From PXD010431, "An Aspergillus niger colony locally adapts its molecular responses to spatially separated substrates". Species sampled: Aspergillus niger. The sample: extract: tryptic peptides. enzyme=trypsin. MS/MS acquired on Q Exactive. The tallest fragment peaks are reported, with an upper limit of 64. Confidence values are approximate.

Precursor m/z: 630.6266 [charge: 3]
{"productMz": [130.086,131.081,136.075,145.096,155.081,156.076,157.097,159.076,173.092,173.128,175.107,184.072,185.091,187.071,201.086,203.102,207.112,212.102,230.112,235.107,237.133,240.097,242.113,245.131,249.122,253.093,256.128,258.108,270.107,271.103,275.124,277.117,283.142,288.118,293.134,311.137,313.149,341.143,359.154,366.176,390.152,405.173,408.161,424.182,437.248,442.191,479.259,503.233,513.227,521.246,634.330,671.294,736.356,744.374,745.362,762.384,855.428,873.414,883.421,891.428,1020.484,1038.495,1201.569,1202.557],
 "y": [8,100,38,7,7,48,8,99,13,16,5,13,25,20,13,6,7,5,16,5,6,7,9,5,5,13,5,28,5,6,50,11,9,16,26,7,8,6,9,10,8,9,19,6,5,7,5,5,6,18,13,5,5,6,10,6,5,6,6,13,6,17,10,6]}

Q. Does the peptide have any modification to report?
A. Nope.

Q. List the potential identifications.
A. SAATTGEAYFEQLLDHH [99%]

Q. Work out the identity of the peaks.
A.
- 131.081: a2
- 159.076: b2
- 275.124: y2-H2O
- 156.076: y1
- 136.075: imm. Y
- 258.108: EQ internal
- 293.134: y2
- 185.091: TT-H2O internal
- 187.071: GE internal
- 408.161: y3
- 521.246: y4
- 1038.495: y8
- 230.112: b3
- 288.118: TGE internal
- 891.428: y7
- 253.093: DH internal
- 173.092: AT internal
- 634.330: y5
- 201.086: EA internal
- 277.117: FE internal
- 745.362: y6-NH3
- 1201.569: y9
- 366.176: LDH internal
- 283.142: YF-CO internal
- 405.173: FEQ internal
- 359.154: TGEA internal
- 313.149: b4-H2O
- 390.152: y3-H2O
- 155.081: AT-H2O internal
- 207.112: AY-CO internal
- 145.096: AT-CO internal
- 240.097: EQ-H2O internal
- 311.137: YF internal
- 203.102: TT internal
- 873.414: y7-H2O
- 762.384: y6
- 744.374: y6-H2O
- 1020.484: y8-H2O
- 270.107: TGE-H2O internal
- 503.233: y4-H2O
- 175.107: TT-CO internal
- 249.122: FE-CO internal
- 235.107: AY internal
- 479.259: LLDH internal
- 212.102: b3-H2O
- 671.294: b8-H2O

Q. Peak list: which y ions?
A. y1, y2, y3, y4, y5, y6, y7, y8 and y9.